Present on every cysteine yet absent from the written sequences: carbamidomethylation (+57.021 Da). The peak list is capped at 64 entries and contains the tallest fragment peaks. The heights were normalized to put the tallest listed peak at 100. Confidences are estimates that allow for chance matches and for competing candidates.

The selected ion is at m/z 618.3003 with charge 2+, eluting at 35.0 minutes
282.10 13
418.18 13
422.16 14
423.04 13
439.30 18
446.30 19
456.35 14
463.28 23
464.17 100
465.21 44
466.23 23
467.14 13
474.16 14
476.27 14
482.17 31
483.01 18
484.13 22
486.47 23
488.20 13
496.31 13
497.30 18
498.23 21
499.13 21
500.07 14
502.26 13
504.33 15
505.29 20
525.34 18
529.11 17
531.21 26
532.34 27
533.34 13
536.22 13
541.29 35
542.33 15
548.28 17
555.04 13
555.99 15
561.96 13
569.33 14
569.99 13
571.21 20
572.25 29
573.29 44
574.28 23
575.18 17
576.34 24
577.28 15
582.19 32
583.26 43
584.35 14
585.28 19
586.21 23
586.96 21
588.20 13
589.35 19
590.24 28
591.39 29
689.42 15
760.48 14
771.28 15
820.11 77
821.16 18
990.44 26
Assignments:
990.44 y10
576.34 y6
505.29 y5
529.11 b5-H2O
689.42 y7
476.27 b4
760.48 y8
418.18 y4
488.20 y5-NH3
Potential peptides: {"NMTEAIASAEAK": "90%"}
Modified residues: none
Formula: C50H86N14O20S
Theoretical neutral mass: 1234.5864 Da
Matched intensity: 11%
Bond coverage: 6 of 11
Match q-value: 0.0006
Source protein: Present in the outer mitochondrial membrane proteome 22 (TCDM_08534, V5BGP9)
Neutral mass: 1234.586 Da

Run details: Sample species: Trypanosoma cruzi Dm28c. Conditions of this sample: strain: Dm28c; genotype: wild type. Protein digestion was performed with trypsin. Tandem mass spectra were obtained on LTQ Orbitrap XL ETD. Fragments were measured at unit resolution, so match them within 0.5 m/z.